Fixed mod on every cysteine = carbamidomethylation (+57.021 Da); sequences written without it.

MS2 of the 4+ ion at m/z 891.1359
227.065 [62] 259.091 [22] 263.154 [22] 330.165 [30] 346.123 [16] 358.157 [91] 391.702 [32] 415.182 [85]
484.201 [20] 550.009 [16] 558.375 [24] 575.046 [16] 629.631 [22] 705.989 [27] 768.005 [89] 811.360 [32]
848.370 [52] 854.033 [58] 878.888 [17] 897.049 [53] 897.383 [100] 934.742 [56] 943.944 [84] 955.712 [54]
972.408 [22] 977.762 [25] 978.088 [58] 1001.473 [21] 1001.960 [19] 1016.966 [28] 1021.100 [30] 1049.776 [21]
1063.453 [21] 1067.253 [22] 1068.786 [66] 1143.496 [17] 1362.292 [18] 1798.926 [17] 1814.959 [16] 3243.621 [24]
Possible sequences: {"[Acetyl]-SDLGSEELEEEGENDIGEYEGGRNEAGERHGR": "90%"}
Elemental formula: C142H217N45O63
Mass error: -0.4 ppm
Intensity explained: 72%
Cleavages seen: 12 of 31
Source protein: Radial spoke head 1 homolog (RSPH1, Q8WYR4)
Location: 2-33
Protein's organism: Homo sapiens
Neutral mass: 3560.514 Da
Residues whose order the peaks leave open: S1-L3, S5-E6, G12-E13, I16-E25, A26-E28, R29-R32
Peak labels:
mz,ion
263.154,y4²⁺
391.702,y7²⁺
943.944,y17²⁺
629.631,y17³⁺
1001.473,y18²⁺
705.989,y19³⁺
768.005,y21³⁺
854.033,y23³⁺
897.049,y24³⁺
934.742,y25³⁺
977.762,y26³⁺
1049.776,y28³⁺
1068.786,y29³⁺
358.157,b3
415.182,b4
878.888,y16-NH3²⁺
227.065,b2-H2O
484.201,b5-H2O
330.165,a3
259.091,int(EE)
346.123,int(SEE)
897.383,y24³⁺ 13C
978.088,y26³⁺ 13C

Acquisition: In terms of species, the sample is from Homo sapiens. The sample: material: ejaculated spermatozoa. Proteins were proteolysed with trypsin. Spectra were acquired by HCD fragmentation.